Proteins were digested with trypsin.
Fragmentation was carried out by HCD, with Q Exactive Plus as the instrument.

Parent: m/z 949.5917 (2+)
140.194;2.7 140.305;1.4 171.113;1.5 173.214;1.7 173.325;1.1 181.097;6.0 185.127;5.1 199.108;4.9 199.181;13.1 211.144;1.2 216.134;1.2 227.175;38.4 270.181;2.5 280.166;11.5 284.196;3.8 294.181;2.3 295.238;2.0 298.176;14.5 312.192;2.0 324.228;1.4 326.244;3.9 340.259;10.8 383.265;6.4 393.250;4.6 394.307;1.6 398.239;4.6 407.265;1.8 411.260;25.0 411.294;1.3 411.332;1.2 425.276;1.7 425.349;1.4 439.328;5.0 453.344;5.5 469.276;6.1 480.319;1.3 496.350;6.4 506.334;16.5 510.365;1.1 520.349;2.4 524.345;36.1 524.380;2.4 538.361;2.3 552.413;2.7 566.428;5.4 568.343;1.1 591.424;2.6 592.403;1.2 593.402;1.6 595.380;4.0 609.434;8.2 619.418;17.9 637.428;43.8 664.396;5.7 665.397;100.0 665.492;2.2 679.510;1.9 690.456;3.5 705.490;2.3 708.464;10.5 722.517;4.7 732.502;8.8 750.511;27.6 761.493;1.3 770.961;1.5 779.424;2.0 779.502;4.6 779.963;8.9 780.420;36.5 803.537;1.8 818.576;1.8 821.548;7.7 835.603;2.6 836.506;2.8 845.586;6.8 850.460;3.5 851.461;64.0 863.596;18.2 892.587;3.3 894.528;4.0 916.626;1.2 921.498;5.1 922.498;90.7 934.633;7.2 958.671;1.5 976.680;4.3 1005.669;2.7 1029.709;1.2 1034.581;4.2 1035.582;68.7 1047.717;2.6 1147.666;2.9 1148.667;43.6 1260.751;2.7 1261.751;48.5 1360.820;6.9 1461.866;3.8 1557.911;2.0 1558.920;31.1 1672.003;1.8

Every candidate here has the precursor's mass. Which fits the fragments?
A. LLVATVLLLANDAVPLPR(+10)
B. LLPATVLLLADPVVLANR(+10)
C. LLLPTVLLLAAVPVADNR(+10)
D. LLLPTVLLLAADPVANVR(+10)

Option D: LLLPTVLLLAADPVANVR(+10). Count the b and y ions that match: 5 for A, 10 for B, 21 for C and 26 for D.

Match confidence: 99%
Assignments: 171.113 int(VA) | 181.097 int(PT-H2O) | 185.127 y(1) | 199.108 int(PT) | 199.181 a(2) | 211.144 int(LP) | 227.175 b(2) | 280.166 int(PTV-H2O) | 284.196 y(2) | 294.181 int(LPT-H2O) | 298.176 int(PTV) | 312.192 int(LPT) | 324.228 int(LLP) | 326.244 int(VLL) | 340.259 b(3) | 398.239 y(3) | 411.260 int(LPTV) | 411.294 int(LLLA) | 425.276 int(LLPT) | 439.328 int(VLLL) | 469.276 y(4) | 510.365 a(5) | 520.349 b(5)-H2O | 524.345 int(PTVLL) | 538.361 b(5) | 568.343 y(5) | 609.434 a(6) | 619.418 b(6)-H2O | 637.428 b(6) | 665.397 y(6) | 722.517 a(7) | 732.502 b(7)-H2O | 750.511 b(7) | 770.961 y(15)-H2O^2 | 779.963 y(15)^2 | 780.420 y(7) | 835.603 a(8) | 836.506 y(16)^2 | 845.586 b(8)-H2O | 851.461 y(8) | 863.596 b(8) | 922.498 y(9) | 958.671 b(9)-H2O | 976.680 b(9) | 1029.709 b(10)-H2O | 1035.582 y(10) | 1047.717 b(10) | 1148.667 y(11) | 1261.751 y(12) | 1360.820 y(13) | 1461.866 y(14) | 1558.920 y(15) | 1672.003 y(16)